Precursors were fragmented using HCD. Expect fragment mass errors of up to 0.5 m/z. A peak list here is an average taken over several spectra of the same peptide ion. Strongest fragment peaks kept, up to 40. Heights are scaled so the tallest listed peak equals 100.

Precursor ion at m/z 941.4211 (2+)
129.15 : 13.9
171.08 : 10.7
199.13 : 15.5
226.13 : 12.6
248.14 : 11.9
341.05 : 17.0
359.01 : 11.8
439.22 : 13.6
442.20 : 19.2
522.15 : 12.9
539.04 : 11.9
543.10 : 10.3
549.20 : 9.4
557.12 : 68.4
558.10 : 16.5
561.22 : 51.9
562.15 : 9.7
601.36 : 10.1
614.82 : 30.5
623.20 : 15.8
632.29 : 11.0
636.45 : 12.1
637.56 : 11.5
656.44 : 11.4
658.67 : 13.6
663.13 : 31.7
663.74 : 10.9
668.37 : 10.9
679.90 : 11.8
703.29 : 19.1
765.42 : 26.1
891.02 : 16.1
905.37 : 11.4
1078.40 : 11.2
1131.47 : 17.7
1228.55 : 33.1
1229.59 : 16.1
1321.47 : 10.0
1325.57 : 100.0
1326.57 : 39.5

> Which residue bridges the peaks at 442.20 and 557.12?
The two peaks differ by 114.92; this matches aspartate (D), residue mass 115.03.

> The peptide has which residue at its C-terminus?
Lysine, symbol K.

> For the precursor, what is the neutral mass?
The expression (m/z − 1.00728) × 2 evaluates to 1880.828 Da.

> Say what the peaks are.
248.14 y2 +TK | 561.22 y5 +PTD | 632.29 y6 +A | 703.29 y7 +A | 905.37 y9 +SD | 1131.47 y11 +PE | 1228.55 y12 +P | 614.82 y12²⁺ | 1325.57 y13 +P | 663.13 y13²⁺ | 891.02 y17²⁺ | 199.13 b2 +TP | 442.20 b4 +QD | 557.12 b5 +D | 1321.47 b13 | 129.15 y1-H2O | 539.04 b5-H2O | 171.08 a2 | 558.10 b5 M+1 | 562.15 y5 M+1 | 1229.59 y12 M+1 | 1326.57 y13 M+1

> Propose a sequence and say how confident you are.
TPQDDPPPESDAAPTDTK, 99%

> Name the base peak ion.
The peak at m/z 1325.57 is the ion y13, which here means the last 13 residues (PPPESDAAPTDTK), charge 1+.

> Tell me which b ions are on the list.
b2, b4, b5 and b13.

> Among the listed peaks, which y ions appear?
y2, y5, y6, y7, y9, y11, y12, y13 and y17.

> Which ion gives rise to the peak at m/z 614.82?
It is y12²⁺ at m/z 614.82: the last 12 residues (PPESDAAPTDTK), charge 2+.